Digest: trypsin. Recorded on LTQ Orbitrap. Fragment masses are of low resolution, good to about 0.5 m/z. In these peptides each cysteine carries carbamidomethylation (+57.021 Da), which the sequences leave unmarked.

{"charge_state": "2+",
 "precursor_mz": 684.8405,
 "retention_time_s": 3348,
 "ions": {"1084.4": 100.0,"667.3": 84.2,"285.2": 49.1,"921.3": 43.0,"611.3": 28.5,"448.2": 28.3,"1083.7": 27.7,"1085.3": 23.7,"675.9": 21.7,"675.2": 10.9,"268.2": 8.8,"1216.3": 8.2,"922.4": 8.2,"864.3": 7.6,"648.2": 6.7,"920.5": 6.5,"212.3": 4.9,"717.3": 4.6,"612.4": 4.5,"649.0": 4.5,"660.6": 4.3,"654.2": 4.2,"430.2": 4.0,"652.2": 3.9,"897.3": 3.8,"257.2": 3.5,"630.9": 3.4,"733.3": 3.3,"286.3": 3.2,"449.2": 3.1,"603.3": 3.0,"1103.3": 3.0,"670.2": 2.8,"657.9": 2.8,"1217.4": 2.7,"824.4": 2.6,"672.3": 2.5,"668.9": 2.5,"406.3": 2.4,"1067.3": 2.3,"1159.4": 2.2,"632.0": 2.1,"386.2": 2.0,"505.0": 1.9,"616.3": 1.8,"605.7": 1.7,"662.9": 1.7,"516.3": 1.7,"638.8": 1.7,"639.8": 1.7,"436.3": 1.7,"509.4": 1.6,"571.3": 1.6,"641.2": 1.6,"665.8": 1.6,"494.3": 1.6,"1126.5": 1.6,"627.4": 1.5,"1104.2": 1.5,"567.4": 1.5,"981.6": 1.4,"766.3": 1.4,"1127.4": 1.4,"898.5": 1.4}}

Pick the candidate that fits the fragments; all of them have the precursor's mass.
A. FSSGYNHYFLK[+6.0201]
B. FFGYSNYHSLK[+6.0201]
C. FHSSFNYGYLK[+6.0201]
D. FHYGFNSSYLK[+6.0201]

D

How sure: very strong, 99%
Matched peaks: 257.2 a2+, 285.2 b2+, 430.2 b3-H2O+, 448.2 b3+, 449.2 b3+ iso1, 603.3 y5+, 611.3 y10++, 652.2 b5+, 675.9 precursor-H2O++, 717.3 y6+, 864.3 y7+, 921.3 y8+, 1067.3 y9-NH3+, 1084.4 y9+, 1103.3 b9+, 1104.2 b9+ iso1, 1216.3 b10+, 1217.4 b10+ iso1